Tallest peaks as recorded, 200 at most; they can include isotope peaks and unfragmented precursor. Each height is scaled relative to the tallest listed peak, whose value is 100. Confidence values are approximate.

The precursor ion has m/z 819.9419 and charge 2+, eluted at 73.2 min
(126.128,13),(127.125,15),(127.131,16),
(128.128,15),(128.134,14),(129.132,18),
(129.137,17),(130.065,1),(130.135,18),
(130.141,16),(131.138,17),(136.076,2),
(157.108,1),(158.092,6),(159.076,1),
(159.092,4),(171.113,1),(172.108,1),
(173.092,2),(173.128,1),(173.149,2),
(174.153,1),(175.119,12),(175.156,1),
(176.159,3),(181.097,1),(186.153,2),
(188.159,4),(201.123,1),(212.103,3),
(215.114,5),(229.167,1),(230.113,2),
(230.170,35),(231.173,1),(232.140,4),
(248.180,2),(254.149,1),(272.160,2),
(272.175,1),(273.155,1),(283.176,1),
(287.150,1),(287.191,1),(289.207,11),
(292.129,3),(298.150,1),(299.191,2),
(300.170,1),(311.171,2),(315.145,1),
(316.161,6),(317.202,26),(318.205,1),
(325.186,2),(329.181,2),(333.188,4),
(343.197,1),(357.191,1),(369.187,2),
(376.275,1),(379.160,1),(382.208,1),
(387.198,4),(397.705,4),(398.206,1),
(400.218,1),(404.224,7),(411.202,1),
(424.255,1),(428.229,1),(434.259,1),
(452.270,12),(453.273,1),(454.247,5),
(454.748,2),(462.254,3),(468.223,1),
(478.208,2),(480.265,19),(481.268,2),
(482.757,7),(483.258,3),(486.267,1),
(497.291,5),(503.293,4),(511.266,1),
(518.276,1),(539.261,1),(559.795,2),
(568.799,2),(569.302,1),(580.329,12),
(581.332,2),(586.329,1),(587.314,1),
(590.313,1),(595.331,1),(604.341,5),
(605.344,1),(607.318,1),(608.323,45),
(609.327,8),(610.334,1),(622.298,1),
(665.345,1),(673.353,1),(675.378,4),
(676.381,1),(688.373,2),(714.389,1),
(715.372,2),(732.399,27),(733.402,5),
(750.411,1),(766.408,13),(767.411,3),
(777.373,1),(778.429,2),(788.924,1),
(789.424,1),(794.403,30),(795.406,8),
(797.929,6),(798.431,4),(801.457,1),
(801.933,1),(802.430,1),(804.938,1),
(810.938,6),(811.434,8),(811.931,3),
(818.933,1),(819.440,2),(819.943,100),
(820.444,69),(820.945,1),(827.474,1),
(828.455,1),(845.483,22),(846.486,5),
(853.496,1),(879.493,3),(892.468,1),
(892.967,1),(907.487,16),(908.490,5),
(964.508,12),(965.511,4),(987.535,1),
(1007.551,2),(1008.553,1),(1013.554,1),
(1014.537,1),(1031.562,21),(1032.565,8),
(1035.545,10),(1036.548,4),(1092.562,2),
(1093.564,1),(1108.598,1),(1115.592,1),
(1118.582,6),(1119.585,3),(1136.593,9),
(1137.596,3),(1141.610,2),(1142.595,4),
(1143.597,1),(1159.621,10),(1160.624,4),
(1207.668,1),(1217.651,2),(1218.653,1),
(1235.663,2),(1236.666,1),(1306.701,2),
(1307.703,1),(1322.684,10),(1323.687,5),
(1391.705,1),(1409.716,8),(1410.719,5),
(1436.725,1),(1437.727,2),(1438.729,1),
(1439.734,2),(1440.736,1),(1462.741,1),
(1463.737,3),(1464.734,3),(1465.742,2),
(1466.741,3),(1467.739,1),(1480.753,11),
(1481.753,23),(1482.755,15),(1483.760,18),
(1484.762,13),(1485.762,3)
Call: (tmt)-SYQWLGATVATGR (0.99)
Modifications: a TMT 6/10/11-plex tag on the N-terminus
Formula: C71[13C]4H116N19[15N]O21
Theoretical neutral mass: 1637.8728 Da
Precursor error: -2.2 ppm
Explained intensity: 80%
Backbone bonds with an ion: 12 of 12
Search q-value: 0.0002
Source protein: Integrin alpha-PS2 (if, P12080)
Residues: 127-139
Measured neutral mass: 1637.869 Da
Matched peaks: 175.119 y1, 232.140 y2, 333.188 y3, 404.224 y4, 503.293 y5, 604.341 y6, 675.378 y7, 732.399 y8, 845.483 y9, 1031.562 y10, 1159.621 y11, 1322.684 y12, 317.202 b1, 480.265 b2, 608.323 b3, 794.403 b4, 907.487 b5, 964.508 b6, 1035.545 b7, 1136.593 b8, 1235.663 b9, 1306.701 b10, 157.108 y1-H2O, 158.092 y1-NH3, 215.114 y2-NH3, 316.161 y3-NH3, 387.198 y4-NH3, 486.267 y5-NH3, 586.329 y6-H2O, 587.314 y6-NH3, 714.389 y8-H2O, 715.372 y8-NH3, 827.474 y9-H2O, 828.455 y9-NH3, 1013.554 y10-H2O, 1014.537 y10-NH3, 1141.610 y11-H2O, 1142.595 y11-NH3, 462.254 b2-H2O, 590.313 b3-H2O, 777.373 b4-NH3, 1118.582 b8-H2O, 1217.651 b9-H2O, 289.207 a1, 452.270 a2, 580.329 a3, 766.408 a4, 879.493 a5, 1007.551 a7, 1108.598 a8, 1207.668 a9, 810.938 p-H2O^2, 811.434 p-NH3^2, 819.943 p^2, 159.076 int TG, 171.113 int LG, 173.092 int AT, 173.128 int TV-CO, 201.123 int TV, 212.103 int GAT-H2O, 230.113 int GAT, 254.149 int ATV-H2O, 272.160 int ATV, 272.175 int WL-CO, 287.150 int QW-CO, 292.129 int YQ, 300.170 int WL, 315.145 int QW, 329.181 int GATV, 343.197 int LGAT, 357.191 int WLG, 428.229 int QWL, 478.208 int YQW, 136.076 imm. Y, 159.092 imm. W, 230.170 intact tag, 126.128 reporter, 127.125 reporter, 127.131 reporter, 128.128 reporter, 128.134 reporter, 129.132 reporter, 129.137 reporter, 130.135 reporter, 130.141 reporter, 131.138 reporter, 231.173 intact tag+i, 318.205 b1+i, 453.273 a2+i, 481.268 b2+i, 581.332 a3+i, 605.344 y6+i, 609.327 b3+i, 610.334 b3+2i, 676.381 y7+i, 733.402 y8+i, 767.411 a4+i, 795.406 b4+i, 811.931 p-NH3^2+i, 820.444 p^2+i, 820.945 p^2+2i, 846.486 y9+i, 908.490 b5+i, 965.511 b6+i, 1008.553 a7+i, 1032.565 y10+i, 1036.548 b7+i, 1119.585 b8-H2O+i, 1137.596 b8+i, 1143.597 y11-NH3+i, 1160.624 y11+i, 1218.653 b9-H2O+i, 1236.666 b9+i, 1307.703 b10+i, 1323.687 y12+i

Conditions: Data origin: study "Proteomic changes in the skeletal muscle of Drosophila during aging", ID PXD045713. Derived from Drosophila melanogaster. Conditions of this sample: run type: fraction series; strain: w1118; material: thorax (skeletal muscle), male; mixed conditions: age 1 week and 8 weeks; fraction: 5. Protease used: trypsin. MS/MS on Orbitrap Fusion, fragmentation by HCD.